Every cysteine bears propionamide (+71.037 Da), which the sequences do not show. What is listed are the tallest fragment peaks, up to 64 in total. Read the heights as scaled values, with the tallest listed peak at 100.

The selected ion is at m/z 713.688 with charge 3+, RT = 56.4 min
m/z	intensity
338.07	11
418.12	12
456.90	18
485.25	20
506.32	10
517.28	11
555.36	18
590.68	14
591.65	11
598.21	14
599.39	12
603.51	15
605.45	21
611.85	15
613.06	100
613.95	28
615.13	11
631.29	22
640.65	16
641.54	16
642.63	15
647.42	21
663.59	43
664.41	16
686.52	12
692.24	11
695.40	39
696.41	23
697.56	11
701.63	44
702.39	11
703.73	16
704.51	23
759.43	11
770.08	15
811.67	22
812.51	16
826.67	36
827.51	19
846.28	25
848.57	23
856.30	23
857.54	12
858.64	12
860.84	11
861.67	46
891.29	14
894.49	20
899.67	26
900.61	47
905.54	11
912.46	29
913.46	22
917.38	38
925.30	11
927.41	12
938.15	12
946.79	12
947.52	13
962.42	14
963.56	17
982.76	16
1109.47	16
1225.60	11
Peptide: VFSEQSGLNFIASQNVQDR (prob. 99%)
Formula: C92H143N27O32
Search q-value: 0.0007
Residues the ladder does not order: V1-F2, S3-L8, Q17-R19
Peak assignments: 418.12: y3 | 517.28: y4 | 555.36: b10 2+ | 611.85: b11 2+ | 631.29: y5 | 647.42: b12 2+ | 759.43: y6 | 846.28: y7 | 848.57: b8 | 861.67: b16 2+ | 917.38: y8 | 946.79: y17 2+ | 962.42: b9 | 1109.47: b10

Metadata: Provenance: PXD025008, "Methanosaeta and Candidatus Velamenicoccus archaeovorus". Sample details: run type: fraction series; organism: Methanosaeta and Candidatus Velamenicoccus archaeovorus (enrichment culture); material: cells; medium: methanogenic medium with limonene as carbon source; extract: 10 000 S pellet (10kS cells); fraction: gel slice 02. Protease used: trypsin. Fragment spectra were generated by CID and measured on LTQ Orbitrap Velos. Low-resolution MS/MS; allow 0.5 m/z on fragment masses.